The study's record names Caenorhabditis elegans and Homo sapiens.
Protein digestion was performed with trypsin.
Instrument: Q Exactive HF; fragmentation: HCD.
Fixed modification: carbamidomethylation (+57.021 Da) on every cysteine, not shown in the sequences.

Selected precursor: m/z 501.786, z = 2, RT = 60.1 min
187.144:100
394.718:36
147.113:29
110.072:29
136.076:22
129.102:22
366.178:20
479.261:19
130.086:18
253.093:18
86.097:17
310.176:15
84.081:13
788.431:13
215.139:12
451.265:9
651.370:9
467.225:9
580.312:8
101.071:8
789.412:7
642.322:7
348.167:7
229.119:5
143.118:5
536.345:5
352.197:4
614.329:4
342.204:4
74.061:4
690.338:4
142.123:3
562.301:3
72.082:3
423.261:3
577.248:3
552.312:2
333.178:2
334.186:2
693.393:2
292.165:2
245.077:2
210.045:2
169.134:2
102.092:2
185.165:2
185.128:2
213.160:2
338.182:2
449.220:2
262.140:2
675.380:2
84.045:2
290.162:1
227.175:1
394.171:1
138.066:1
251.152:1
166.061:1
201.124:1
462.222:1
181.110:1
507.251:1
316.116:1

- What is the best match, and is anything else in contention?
    TIHDLLYK, 99%

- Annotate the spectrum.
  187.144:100 a2
394.718:36 y6^2
147.113:29 y1
110.072:29 imm. H
136.076:22 imm. Y
129.102:22 y1-H2O
366.178:20 int. IHD
479.261:19 int. IHDL
130.086:18 y1-NH3
253.093:18 int. HD
86.097:17 imm. L/I
310.176:15 y2
84.081:13 imm. K-NH3
788.431:13 y6
215.139:12 b2
451.265:9 y7^2
651.370:9 y5
467.225:9 b4
580.312:8 b5
101.071:8 ?
789.412:7 ?
642.322:7 ?
348.167:7 ?
229.119:5 int. DL
143.118:5 ?
536.345:5 y4
352.197:4 b3
614.329:4 ?
342.204:4 int. DLL
74.061:4 a1
690.338:4 ?
142.123:3 ?
562.301:3 b5-H2O
72.082:3 ?
423.261:3 y3
577.248:3 ?
552.312:2 a5
333.178:2 ?
334.186:2 b3-H2O
693.393:2 b6
292.165:2 y2-H2O
245.077:2 ?
210.045:2 ?
169.134:2 ?
102.092:2 ?
185.165:2 ?
185.128:2 ?
213.160:2 ?
338.182:2 ?
449.220:2 ?
262.140:2 ?
675.380:2 b6-H2O
84.045:2 ?
290.162:1 ?
227.175:1 int. LL
394.171:1 ?
138.066:1 ?
251.152:1 int. IH
166.061:1 ?
201.124:1 int. DL-CO
462.222:1 ?
181.110:1 ?
507.251:1 ?
316.116:1 ?

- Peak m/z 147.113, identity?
  The m/z 147.113 peak is y1, meaning the last residue (K), charge 1+.